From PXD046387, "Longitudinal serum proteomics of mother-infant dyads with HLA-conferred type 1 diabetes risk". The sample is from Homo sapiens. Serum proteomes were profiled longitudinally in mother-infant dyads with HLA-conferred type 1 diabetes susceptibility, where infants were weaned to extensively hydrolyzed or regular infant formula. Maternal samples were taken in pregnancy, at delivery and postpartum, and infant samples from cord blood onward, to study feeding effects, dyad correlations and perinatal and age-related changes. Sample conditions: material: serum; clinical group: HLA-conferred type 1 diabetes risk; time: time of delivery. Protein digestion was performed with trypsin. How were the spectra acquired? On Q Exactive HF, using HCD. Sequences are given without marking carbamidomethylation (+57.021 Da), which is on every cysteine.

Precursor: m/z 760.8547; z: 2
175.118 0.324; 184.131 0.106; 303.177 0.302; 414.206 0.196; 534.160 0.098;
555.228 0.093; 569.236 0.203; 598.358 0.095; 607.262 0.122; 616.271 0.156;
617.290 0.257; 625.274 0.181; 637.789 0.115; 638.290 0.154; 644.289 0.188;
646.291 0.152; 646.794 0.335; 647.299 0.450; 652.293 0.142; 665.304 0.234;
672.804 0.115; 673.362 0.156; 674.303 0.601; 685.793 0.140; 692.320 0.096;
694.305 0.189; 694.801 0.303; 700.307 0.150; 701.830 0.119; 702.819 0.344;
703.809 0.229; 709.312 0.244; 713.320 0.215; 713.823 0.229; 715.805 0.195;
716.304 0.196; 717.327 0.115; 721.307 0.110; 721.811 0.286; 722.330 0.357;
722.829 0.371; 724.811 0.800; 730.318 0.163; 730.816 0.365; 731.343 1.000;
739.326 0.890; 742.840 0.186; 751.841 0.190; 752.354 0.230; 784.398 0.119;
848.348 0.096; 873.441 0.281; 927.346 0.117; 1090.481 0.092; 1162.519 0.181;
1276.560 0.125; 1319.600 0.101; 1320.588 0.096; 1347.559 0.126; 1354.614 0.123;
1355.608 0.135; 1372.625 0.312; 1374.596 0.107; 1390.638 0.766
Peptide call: VEPLRAELQEGAR with an iron(III) ion in place of three protons (+52.911 Da) (unlocalised) (0.35)
Observed mass: 1519.695 Da
Peak labels: y11++ M+1 (647.299), y12-NH3++ (702.819), y11++ (646.794), y1 (175.118), y3 (303.177), p-NH3++ (752.354), y4-H2O (414.206), p-H2O++ (751.841), y6 (673.362), b11++ (638.290), y11-H2O++ (637.789), b7 (848.348)